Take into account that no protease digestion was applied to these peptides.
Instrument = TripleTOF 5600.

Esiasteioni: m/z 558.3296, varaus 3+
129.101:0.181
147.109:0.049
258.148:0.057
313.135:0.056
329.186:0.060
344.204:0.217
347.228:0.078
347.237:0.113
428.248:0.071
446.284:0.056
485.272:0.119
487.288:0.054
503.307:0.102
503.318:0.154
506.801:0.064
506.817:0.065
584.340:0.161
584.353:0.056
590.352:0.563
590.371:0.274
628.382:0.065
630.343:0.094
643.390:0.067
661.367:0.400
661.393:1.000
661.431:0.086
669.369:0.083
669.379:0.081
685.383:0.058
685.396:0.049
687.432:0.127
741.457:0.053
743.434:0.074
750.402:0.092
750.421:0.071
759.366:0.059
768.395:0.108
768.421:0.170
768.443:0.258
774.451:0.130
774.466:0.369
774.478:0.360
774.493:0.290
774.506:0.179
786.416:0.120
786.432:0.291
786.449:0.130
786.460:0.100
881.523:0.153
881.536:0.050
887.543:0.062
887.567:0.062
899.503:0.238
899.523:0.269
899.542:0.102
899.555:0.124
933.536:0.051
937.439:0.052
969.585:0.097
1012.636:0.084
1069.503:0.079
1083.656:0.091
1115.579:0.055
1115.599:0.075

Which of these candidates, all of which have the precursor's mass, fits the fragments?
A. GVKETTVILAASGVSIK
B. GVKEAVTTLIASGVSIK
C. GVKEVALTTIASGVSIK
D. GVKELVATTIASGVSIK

Best fit: B

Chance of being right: 99%
Fragment matches:
129.101 → a(2)
147.109 → y(1)
258.148 → int KE
329.186 → int KEA
347.228 → y(3)
428.248 → int VKEA
446.284 → y(4)
485.272 → b(5)
503.318 → y(5)
506.801 → b(10)^2
584.340 → b(6)
590.352 → y(6)
643.390 → y(7)-H2O
661.393 → y(7)
685.383 → b(7)
750.421 → y(15)-NH3^2
768.421 → b(8)-H2O
774.466 → y(8)
786.432 → b(8)
881.523 → b(9)-H2O
887.567 → y(9)
899.523 → b(9)
1012.636 → b(10)
1083.656 → b(11)